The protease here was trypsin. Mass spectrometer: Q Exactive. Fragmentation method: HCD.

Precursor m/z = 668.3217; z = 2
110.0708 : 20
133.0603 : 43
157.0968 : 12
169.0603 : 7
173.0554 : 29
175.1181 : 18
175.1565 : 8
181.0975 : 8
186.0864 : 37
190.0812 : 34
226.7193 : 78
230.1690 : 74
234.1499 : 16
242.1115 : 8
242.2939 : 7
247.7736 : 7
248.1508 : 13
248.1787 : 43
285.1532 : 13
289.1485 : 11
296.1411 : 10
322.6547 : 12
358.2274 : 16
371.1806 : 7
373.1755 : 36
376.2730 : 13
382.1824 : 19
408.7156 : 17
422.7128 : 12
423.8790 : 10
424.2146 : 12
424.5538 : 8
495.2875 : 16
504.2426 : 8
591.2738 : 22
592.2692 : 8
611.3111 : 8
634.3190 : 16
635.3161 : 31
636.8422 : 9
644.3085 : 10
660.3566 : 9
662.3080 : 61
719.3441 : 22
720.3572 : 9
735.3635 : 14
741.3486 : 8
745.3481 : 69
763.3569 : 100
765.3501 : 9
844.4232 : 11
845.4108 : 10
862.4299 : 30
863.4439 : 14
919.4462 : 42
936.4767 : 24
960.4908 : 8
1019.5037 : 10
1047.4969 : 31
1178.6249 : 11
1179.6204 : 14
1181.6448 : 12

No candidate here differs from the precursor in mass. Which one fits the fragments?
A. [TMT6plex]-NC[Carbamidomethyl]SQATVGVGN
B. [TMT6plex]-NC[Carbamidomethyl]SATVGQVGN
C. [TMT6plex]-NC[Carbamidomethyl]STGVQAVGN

The answer is [TMT6plex]-NC[Carbamidomethyl]SATVGQVGN, option B. Matched fragment ions of the b and y series: 7 for A, 10 for B and 6 for C.

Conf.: 90%
Annotation: 763.3569 is b5, 230.1690 is whole tag, 745.3481 is b5-H2O, 662.3080 is b4, 133.0603 is y1, 919.4462 is b7, 190.0812 is y2, 1047.4969 is b8, 862.4299 is b6, 173.0554 is y2-NH3, 591.2738 is b3, 634.3190 is a4, 735.3635 is a5, 863.4439 is b6 isotope, 285.1532 is internal VGQ, 844.4232 is b6-H2O, 289.1485 is y3, 1019.5037 is a8, 504.2426 is b2, 592.2692 is b3 isotope